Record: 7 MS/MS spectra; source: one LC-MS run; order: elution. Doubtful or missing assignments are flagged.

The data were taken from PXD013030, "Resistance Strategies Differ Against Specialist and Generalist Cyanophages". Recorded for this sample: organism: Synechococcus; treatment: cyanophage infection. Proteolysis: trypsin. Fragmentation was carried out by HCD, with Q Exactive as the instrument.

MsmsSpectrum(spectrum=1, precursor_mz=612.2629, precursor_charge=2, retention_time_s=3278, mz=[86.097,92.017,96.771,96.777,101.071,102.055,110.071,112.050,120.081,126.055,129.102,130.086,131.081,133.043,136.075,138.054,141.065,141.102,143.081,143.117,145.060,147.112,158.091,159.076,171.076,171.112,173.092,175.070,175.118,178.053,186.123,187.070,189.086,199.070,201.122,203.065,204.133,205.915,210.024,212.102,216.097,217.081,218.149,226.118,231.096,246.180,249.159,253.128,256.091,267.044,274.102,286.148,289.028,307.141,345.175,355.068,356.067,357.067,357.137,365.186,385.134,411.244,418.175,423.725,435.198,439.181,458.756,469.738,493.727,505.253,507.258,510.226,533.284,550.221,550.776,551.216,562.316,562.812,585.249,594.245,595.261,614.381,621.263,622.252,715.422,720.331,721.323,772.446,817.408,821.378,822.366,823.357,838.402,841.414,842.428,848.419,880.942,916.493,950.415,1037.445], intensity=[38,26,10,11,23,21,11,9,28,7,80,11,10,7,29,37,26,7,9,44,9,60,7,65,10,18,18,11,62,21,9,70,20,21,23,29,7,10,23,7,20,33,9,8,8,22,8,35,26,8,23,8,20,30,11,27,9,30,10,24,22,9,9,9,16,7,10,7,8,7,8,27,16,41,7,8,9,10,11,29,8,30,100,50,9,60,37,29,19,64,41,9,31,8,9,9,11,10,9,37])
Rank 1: GESQ[Deamidated]TVADQC[Carbamidomethyl]K (0.99)
Labelled peaks: y5 at 621.263, y1-H2O at 129.102, b2 at 187.070, a2 at 159.076, y7 at 821.378, y1 at 147.112, y6 at 720.331, y4 at 550.221, y9 at 1037.445, y2 at 307.141, y9-H2O++ at 510.226, b3-H2O at 256.091, b3 at 274.102, Q immonium at 101.071, b4-H2O at 385.134, E immonium at 102.055, y3 at 435.198, y1-NH3 at 130.086, b6-H2O at 585.249, y3-NH3 at 418.175, y8 at 950.415, C(cam) immonium at 133.043

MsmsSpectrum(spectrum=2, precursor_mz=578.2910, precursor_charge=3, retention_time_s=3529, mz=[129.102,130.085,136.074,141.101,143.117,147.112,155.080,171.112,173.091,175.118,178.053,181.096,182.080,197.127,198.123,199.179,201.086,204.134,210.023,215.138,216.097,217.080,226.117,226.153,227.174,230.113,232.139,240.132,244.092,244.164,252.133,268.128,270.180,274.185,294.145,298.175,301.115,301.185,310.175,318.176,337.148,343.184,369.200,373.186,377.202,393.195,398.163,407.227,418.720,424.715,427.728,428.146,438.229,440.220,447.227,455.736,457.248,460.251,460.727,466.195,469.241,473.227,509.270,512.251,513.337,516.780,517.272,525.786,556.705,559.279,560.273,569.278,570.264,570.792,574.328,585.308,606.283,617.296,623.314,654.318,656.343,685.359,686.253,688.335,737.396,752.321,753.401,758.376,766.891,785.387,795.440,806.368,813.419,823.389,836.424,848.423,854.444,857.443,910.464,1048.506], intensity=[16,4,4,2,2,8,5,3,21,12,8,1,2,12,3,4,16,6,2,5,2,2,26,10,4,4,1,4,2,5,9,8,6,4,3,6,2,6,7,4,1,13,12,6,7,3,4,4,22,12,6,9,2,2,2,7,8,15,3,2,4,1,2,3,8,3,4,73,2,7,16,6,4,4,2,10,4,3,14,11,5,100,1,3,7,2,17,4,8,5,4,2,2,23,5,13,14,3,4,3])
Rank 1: AEPKPN[Deamidated]ANPQPQPTSR (0.55); alternatively AEPKPNAN[Deamidated]PQPQPTSR (0.30)
These differ only in where the modification sits.
Labelled peaks for the leading candidate: y6 at 685.359, b8 at 823.389, a2 at 173.091, b2 at 201.086, y4 at 460.251, internal PKPN[Deamidated]AN at 623.314, y6++ at 343.184, y1 at 175.118, y12++ at 654.318, y14++ at 766.891, y8++ at 455.736, internal PN[Deamidated]AN at 398.163, y8 at 910.464, y14-NH3++ at 758.376, b9++ at 460.727, b10 at 1048.506, b8-NH3 at 806.368, internal N[Deamidated]AN at 301.115, y8-NH3++ at 447.227, internal PKPN[Deamidated]A at 509.270, y7 at 813.419

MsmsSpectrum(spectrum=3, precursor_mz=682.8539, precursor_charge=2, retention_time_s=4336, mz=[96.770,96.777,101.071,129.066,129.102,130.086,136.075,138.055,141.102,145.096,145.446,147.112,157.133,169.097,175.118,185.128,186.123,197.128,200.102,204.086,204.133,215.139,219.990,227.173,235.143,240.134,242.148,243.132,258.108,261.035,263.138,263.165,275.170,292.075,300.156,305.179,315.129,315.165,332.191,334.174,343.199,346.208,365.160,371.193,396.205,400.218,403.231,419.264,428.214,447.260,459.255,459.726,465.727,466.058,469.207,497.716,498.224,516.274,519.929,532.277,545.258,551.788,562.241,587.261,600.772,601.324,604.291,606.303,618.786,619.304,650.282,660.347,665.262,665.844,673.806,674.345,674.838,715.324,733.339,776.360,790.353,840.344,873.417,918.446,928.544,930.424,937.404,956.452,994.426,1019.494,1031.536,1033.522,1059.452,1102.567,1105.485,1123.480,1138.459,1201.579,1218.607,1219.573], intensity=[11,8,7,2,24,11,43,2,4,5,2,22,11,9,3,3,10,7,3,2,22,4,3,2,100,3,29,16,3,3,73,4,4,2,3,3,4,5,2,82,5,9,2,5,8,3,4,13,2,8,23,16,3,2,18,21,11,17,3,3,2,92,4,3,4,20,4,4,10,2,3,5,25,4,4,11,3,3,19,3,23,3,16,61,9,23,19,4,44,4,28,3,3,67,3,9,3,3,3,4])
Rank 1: YVAIK[Carbamidomethyl]EEEAQK (0.70)
Labelled peaks: a2 at 235.143, y9++ at 551.788, b3 at 334.174, b2 at 263.138, y9 at 1102.567, y7 at 918.446, Y immonium at 136.075, y8 at 1031.536, y1-H2O at 129.102, y1 at 147.112, y10++ at 601.324, y6 at 733.339, y8++ at 516.274, y7++ at 459.726, a4 at 419.264, y1-NH3 at 130.086, p-NH3++ at 674.345, internal AI-CO at 157.133, y3 at 346.208, b4 at 447.260, Q immonium at 101.071, internal K[Carbamidomethyl]E at 315.165, b8 at 1019.494, y5 at 604.291, y2 at 275.170, internal AI at 185.128, b10 at 1218.607, y6-H2O at 715.324, y5-NH3 at 587.261, b10-NH3 at 1201.579, internal AQ at 200.102

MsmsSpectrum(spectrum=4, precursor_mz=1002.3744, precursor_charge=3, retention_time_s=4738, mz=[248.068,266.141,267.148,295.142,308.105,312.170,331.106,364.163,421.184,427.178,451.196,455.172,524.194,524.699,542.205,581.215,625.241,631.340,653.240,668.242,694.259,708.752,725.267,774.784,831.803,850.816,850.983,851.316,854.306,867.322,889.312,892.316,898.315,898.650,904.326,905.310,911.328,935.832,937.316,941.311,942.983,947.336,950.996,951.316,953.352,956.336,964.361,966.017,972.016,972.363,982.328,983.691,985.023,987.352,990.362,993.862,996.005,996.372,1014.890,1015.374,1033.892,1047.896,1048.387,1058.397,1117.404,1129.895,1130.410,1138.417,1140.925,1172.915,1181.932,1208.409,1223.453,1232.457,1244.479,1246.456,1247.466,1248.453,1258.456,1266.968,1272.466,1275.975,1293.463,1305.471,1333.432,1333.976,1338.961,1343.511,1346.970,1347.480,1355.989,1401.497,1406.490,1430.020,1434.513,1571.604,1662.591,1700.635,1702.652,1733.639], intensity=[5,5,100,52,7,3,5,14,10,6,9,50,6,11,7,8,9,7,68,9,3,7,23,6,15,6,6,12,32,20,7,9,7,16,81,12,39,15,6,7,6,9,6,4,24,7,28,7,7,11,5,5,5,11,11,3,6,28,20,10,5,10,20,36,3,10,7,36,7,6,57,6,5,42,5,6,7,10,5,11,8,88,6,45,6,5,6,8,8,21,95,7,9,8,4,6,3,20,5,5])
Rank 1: unidentified

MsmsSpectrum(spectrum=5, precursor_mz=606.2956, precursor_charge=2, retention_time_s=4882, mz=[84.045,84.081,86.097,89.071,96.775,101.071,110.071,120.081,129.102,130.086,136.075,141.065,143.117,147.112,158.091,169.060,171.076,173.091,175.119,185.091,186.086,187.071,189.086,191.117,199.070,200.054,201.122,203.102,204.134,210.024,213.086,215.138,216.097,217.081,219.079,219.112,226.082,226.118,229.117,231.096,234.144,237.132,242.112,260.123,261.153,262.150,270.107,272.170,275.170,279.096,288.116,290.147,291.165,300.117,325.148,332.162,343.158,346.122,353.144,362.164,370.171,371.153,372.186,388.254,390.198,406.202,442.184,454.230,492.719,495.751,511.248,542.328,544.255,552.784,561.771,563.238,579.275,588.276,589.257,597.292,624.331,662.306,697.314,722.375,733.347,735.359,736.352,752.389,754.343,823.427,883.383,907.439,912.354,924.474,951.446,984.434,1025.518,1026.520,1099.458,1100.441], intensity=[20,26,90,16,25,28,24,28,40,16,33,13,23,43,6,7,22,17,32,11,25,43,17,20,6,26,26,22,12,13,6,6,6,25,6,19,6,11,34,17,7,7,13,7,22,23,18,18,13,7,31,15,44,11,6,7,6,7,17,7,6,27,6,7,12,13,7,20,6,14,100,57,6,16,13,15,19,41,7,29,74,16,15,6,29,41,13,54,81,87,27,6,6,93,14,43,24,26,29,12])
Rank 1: AN[Deamidated]TTAQIGYGSK (0.98)
Labelled peaks: y5 at 511.248, y9 at 924.474, L/I immonium at 86.097, y8 at 823.427, y6 at 624.331, y7 at 752.389, y3 at 291.165, b2 at 187.071, y1 at 147.112, y7-NH3 at 735.359, y1-H2O at 129.102, Y immonium at 136.075, b3 at 288.116, p-H2O++ at 597.292, Q immonium at 101.071, b4-H2O at 371.153, K-NH3 immonium at 84.081, y10 M+1 at 1026.520, internal N[Deamidated]T at 217.081, y10 at 1025.518, internal TT at 203.102, Q-NH3 immonium at 84.045, y4 at 454.230, b3-H2O at 270.107, internal N[Deamidated]T-CO at 189.086, internal TA at 173.091, y1-NH3 at 130.086, y11-H2O++ at 561.771, internal TT-H2O at 185.091, a3 at 260.123, y2 at 234.144, b2-H2O at 169.060, y9-NH3 at 907.439, internal N[Deamidated]T-H2O at 199.070

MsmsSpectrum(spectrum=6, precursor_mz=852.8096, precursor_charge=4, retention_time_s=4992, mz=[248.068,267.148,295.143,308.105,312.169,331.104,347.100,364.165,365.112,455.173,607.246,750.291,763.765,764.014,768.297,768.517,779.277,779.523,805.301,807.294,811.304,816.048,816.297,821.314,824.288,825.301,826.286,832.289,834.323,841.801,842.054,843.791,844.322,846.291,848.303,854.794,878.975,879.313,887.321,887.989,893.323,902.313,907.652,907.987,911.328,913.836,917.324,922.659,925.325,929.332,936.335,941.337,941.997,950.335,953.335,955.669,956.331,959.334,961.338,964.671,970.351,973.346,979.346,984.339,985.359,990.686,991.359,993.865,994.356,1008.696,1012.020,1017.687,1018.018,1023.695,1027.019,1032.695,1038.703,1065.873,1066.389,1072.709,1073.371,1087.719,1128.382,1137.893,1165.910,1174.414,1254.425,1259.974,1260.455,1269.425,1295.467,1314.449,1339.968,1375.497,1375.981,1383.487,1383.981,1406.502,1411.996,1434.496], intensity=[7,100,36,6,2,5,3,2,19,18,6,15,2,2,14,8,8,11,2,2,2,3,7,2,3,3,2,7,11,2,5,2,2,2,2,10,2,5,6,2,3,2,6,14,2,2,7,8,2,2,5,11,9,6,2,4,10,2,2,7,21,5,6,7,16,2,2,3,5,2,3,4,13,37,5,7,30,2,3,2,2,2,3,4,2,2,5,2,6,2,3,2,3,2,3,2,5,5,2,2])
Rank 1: FFC[Carbamidomethyl]STSC[Carbamidomethyl]STGHANNEPC[Carbamidomethyl]HGEGSC[Carbamidomethyl]GC[Carbamidomethyl]K[Glutaryl]C[Carbamidomethyl]GE (0.90)
Labelled peaks: a2 at 267.148, b2 at 295.143, y27+++ at 1038.703, b17-H2O++ at 970.351, y3 at 365.112, b3 at 455.173, y26+++ at 985.359, y27++++ M+1 at 779.523, y25+++ at 956.331, y14++ at 854.794, y24+++ at 922.659, y27++++ at 779.277, internal C[Carbamidomethyl]S at 248.068, y7 at 984.339, internal FC[Carbamidomethyl] at 308.105, y4 at 607.246, y24++ M+1 at 1383.981, y23++ at 1339.968, y9 at 1128.382, y3-H2O at 347.100, y6 at 824.288, y24++ at 1383.487, y11 at 1314.449, b28+++ at 1087.719, y14-NH3++ at 846.291, y20++ at 1165.910, y21+++ at 811.304, b8-H2O at 959.334, y12-NH3 at 1434.496, y22++ at 1259.974, p-H2O++++ at 848.303

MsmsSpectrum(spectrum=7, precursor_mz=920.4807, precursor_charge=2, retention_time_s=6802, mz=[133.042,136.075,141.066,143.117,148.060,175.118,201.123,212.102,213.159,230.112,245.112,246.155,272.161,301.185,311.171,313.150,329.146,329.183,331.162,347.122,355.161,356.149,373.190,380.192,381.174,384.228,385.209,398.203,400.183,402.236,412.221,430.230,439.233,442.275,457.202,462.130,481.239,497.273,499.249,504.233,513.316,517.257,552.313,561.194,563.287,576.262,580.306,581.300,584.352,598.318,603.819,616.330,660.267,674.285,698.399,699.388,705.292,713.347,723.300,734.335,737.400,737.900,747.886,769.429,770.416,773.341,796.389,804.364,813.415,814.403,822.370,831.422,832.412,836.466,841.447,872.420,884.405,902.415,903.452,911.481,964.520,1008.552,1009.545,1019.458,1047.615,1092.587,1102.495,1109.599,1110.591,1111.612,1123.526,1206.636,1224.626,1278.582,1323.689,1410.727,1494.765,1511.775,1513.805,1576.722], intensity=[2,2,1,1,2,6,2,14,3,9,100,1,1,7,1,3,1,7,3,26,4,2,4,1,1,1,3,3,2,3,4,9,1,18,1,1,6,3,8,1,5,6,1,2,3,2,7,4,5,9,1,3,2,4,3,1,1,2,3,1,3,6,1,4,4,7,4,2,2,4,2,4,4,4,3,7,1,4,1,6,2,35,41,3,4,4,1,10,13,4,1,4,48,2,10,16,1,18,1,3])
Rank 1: GTAVTSVNTPAAAN[Deamidated]AAPVAR (0.95)
Labelled peaks: y13 at 1224.626, y11 at 1009.545, y16 at 1511.775, y4 at 442.275, y15 at 1410.727, b3-H2O at 212.102, y12 at 1110.591, y14 at 1323.689, b7-H2O at 598.318, b5 at 430.230, b3 at 230.112, b6-H2O at 499.249, b4 at 329.183, a4 at 301.185, y1 at 175.118, b6 at 517.257, p-H2O++ at 911.481, y6 at 584.352, y5 at 513.316, y8 at 770.416, b5-H2O at 412.221, b9-NH3 at 814.403, y13-H2O at 1206.636, internal N[Deamidated]AAP at 355.161, b9 at 831.422, y12-H2O at 1092.587, y9 at 841.447, b7 at 616.330, a5 at 402.236, internal NTP at 313.150, b9-H2O at 813.415, internal VT at 201.123, b8-NH3 at 713.347, y2 at 246.155, b4-H2O at 311.171, y16-NH3 at 1494.765, y7 at 699.388, y16-NH3++ at 747.886, b2-H2O at 141.066, y13-H2O++ at 603.819, internal AAAN[Deamidated] at 329.146, internal TAV at 272.161